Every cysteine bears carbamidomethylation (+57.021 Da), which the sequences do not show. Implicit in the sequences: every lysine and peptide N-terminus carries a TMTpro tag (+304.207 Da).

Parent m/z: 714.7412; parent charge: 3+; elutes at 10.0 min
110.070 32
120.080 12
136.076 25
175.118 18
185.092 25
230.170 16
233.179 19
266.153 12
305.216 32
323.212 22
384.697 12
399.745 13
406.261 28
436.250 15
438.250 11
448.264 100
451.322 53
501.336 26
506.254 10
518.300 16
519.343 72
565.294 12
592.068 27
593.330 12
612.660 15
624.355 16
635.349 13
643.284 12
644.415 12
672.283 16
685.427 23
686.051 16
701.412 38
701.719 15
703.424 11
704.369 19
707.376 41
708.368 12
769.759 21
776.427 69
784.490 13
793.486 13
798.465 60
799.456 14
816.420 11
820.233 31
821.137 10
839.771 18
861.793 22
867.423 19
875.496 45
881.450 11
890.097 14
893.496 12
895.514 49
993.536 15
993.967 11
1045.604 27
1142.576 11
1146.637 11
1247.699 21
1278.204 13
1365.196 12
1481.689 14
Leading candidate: TLPCVLGTTPPSYK (prob. 0.99)
Modified residues: only the fixed ones
Elemental formula: C85[13C]14H162N18[15N]4O27S
Monoisotopic mass: 2141.2052 Da
Error: -1.6 ppm
Bonds covered: 10 of 13
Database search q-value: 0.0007
Neutral mass: 2141.202 Da
Specificity: one end was not made by the enzyme
Annotated peaks:
  448.264 y5(2+)
  519.343 b2
  776.427 b4
  798.465 y4
  451.322 y1
  895.514 y5
  875.496 b5
  701.412 y3
  305.216 tag ion
  406.261 b1
  1045.604 b7
  501.336 b2-H2O
  185.092 int(PS)
  136.076 Imm-Y
  1247.699 b9
  1146.637 b8

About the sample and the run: Sampled organism(s): Homo sapiens. Recorded for this sample: run type: fraction series; material: spinal cord tissue; extract: high-pH reversed-phase peptide fraction; fraction: 28. Enzymatic digestion was performed using trypsin. The peptide ions were fragmented by HCD; the mass spectrometer was Orbitrap Astral.